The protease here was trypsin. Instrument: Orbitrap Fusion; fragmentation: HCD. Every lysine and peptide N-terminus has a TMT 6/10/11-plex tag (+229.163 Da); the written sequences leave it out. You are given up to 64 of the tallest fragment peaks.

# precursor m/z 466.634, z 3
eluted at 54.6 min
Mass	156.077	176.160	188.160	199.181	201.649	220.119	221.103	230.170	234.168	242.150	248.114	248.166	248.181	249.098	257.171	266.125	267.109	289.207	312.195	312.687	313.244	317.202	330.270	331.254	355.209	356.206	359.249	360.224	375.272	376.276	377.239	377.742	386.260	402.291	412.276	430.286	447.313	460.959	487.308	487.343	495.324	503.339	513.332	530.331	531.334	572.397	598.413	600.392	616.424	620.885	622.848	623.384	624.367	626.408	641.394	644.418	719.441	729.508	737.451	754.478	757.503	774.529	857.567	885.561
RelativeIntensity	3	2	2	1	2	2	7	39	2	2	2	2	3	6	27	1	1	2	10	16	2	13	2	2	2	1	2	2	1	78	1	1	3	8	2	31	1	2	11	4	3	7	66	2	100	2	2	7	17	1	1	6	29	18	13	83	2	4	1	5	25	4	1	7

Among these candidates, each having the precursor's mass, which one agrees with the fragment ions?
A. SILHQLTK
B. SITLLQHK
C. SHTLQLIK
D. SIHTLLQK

(B)

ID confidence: 99%
Fragment matches:
  376.276 y1
  513.332 y2
  257.171 y2(2+)
  641.394 y3
  754.478 y4
  377.742 y4(2+)
  317.202 b1
  430.286 b2
  531.334 b3
  644.418 b4
  757.503 b5
  885.561 b6
  359.249 y1-NH3
  495.324 y2-H2O
  623.384 y3-H2O
  624.367 y3-NH3
  312.687 y3-NH3(2+)
  737.451 y4-NH3
  412.276 b2-H2O
  626.408 b4-H2O
  289.207 a1
  402.291 a2
  503.339 a3
  616.424 a4
  729.508 a5
  857.567 a6
  460.959 parent-NH3(3+)
  242.150 int LQ
  266.125 int QH
  230.170 intact tag